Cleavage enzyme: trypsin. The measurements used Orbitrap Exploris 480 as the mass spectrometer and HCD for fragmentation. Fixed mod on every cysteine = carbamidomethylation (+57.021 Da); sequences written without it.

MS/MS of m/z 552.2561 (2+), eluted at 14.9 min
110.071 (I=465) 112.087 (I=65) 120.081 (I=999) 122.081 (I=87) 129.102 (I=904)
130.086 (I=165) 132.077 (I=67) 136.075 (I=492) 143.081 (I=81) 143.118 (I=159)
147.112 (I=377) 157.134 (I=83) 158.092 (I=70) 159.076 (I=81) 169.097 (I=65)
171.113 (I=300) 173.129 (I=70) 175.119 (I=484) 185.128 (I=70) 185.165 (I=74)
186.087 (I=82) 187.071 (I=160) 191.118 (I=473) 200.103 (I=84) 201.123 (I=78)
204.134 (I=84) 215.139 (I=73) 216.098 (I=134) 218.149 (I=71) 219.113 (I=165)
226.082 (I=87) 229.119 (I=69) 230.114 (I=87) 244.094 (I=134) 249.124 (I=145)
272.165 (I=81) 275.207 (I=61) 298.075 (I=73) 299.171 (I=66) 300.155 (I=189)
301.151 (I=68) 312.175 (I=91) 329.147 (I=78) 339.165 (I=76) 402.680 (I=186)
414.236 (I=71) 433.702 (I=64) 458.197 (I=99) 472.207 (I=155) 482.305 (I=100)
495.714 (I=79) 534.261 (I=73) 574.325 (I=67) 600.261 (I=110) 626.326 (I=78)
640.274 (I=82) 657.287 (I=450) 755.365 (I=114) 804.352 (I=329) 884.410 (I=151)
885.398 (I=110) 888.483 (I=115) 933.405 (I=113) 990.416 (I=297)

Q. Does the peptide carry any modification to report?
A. No, there is none to report.

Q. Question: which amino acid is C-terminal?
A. That is arginine (R).

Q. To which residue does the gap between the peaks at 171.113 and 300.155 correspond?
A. A gap of 129.042 fits glutamate (E), residue mass 129.043.

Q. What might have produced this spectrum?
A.
  LGEFGQCHR (0.99)

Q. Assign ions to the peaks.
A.
* 110.071 = immonium H
* 112.087 = immonium R-NH3
* 120.081 = immonium F
* 143.118 = a2
* 158.092 = y1-NH3
* 159.076 = int. GE-CO
* 171.113 = b2
* 175.119 = y1
* 186.087 = int. GQ
* 187.071 = int. GE
* 272.165 = a3
* 300.155 = b3
* 312.175 = y2
* 329.147 = y5++
* 402.680 = y6++
* 458.197 = y7-H2O++
* 472.207 = y3
* 495.714 = y8++
* 600.261 = y4
* 657.287 = y5
* 804.352 = y6
* 933.405 = y7
* 990.416 = y8

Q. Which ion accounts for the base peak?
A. What appears at m/z 120.081 is immonium F, namely the immonium ion of phenylalanine.